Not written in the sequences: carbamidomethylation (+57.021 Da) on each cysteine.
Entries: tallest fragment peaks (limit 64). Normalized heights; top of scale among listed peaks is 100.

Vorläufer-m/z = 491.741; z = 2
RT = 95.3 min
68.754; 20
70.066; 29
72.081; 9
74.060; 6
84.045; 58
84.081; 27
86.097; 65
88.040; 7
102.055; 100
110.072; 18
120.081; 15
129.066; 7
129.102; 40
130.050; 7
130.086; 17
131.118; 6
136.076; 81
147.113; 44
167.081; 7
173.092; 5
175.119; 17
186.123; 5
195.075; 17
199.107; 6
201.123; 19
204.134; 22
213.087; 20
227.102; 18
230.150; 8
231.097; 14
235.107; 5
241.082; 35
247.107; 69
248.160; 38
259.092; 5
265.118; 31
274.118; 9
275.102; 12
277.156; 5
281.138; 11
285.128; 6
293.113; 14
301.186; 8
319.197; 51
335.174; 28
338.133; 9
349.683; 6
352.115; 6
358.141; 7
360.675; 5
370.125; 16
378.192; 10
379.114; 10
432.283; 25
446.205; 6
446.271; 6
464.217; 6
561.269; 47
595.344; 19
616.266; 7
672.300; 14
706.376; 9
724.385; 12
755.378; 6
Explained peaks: 147.113 = y1+, 248.160 = y2+, 319.197 = y3+, 432.283 = y4+, 595.344 = y5+, 724.385 = y6+, 259.092 = b2+, 129.102 = y1-H2O+, 130.086 = y1-NH3+, 230.150 = y2-H2O+, 301.186 = y3-H2O+, 706.376 = y6-H2O+, 241.082 = b2-H2O+, 370.125 = b3-H2O+, 102.055 = a1+, 231.097 = a2+, 173.092 = int AT, 265.118 = int EY-CO, 275.102 = int EY-H2O, 277.156 = int YL, 293.113 = int EY, 74.060 = immonium T, 84.045 = immonium E-H2O, 84.081 = immonium K-NH3, 86.097 = immonium L/I, 136.076 = immonium Y
Plausible peptides:
- EEEYLATK 0.99
Elemental formula: C43H67N9O17
Calculated monoisotopic mass: 981.4655 Da
Explained intensity: 59%
Bond coverage: 6 of 7
Source protein: Titin isoform X1 (ttn.2, A0AC58GHF7)
Taxon: Danio rerio
Order not shown by the fragments: none

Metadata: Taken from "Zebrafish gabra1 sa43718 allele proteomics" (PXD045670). Organism: Danio rerio. Sample conditions: material: whole brain homogenate. The proteins underwent trypsin digestion. The mass spectrometer used for acquisition was Q Exactive.